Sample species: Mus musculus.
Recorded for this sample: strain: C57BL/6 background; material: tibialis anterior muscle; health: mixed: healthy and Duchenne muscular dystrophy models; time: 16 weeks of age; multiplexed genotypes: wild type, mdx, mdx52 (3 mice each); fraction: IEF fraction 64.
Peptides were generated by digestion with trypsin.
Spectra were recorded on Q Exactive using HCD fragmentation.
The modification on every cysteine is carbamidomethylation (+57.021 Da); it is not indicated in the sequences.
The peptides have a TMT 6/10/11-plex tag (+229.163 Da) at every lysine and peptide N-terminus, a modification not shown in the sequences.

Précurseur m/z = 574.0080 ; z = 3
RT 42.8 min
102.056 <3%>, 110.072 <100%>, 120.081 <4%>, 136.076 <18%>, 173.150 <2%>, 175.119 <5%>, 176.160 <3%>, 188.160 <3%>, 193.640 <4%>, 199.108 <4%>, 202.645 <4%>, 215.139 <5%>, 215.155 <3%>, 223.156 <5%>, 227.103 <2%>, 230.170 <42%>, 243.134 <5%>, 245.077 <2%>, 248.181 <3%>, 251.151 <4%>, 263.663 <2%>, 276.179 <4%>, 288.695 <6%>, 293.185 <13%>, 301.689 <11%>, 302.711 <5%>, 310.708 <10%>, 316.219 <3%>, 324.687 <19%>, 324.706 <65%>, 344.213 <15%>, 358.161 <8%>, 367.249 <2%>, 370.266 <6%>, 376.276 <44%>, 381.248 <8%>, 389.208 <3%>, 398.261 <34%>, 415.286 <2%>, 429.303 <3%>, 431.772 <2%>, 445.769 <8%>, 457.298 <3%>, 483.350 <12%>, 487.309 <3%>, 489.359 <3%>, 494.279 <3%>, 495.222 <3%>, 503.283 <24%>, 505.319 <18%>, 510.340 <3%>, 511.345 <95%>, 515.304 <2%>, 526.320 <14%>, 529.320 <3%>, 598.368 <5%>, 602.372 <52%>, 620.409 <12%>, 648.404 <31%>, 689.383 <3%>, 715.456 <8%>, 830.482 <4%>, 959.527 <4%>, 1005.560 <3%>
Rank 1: PALHIEDLPEK (confidence 0.99)
Modifications: only the fixed ones | Calculated mass: 1718.9973 Da | Mass error: +2.8 ppm | Share of listed intensity explained: 78%
Fragment matches: imm E at 102.056; imm H at 110.072; int(PE-CO) at 199.108; int(IE-CO) at 215.139; int(LH-CO) at 223.156; int(PE) at 227.103; intact tag at 230.170; int(IE) at 243.134; int(ED) at 245.077; int(LH) at 251.151; y3 2+ at 301.689; b4 2+ at 324.706; int(IED) at 358.161; a2 at 370.266; y1 at 376.276; b5 2+ at 381.248; b2 at 398.261; b6 2+ at 445.769; a3 at 483.350; y2-H2O at 487.309; b7-H2O 2+ at 494.279; int(HIED) at 495.222; b7 2+ at 503.283; y2 at 505.319; b3 at 511.345; y3 at 602.372; a4 at 620.409; b4 at 648.404; y4 at 715.456; y5 at 830.482; y6 at 959.527; b7 at 1005.560